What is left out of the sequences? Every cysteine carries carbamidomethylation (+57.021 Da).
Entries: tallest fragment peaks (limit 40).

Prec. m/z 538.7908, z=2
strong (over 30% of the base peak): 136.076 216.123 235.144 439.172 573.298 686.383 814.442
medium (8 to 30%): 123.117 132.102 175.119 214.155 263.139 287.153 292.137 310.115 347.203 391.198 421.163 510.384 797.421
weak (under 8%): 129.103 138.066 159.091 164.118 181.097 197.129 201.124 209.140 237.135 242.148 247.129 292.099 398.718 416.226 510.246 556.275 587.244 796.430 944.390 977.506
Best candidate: VYQLPEATR, very high, 99%
Chemical formula: C48H77N13O15
Theoretical neutral mass: 1075.5662 Da
Precursor error: +0.8 ppm
Share of listed intensity explained: 60%
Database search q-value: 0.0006
Protein's organism: Escherichia coli
Order not fixed by the main ion series: P5-E6, A7-T8
Peak assignments:
immonium Y 136.076
y1 175.119
QL-CO internal 214.155
a2 235.144
QL internal 242.148
b2 263.139
y5++ 287.153
y3 347.203
b3 391.198
y7-H2O++ 398.718
y5-NH3 556.275
y5 573.298
y6 686.383
y7-H2O 796.430
y7-NH3 797.421
y7 814.442
y8 977.506

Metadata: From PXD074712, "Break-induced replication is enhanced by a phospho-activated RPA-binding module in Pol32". The study's record names Escherichia coli and Saccharomyces cerevisiae. Sample conditions: material: recombinant Trx-Pol32 RBM (aa 248-264) fusion protein expressed in E. coli; treatment: in vitro kinase reaction with TAP-tagged Cdc7. Peptides were produced with trypsin as the protease. Fragment spectra were generated by HCD and measured on Orbitrap Exploris 480.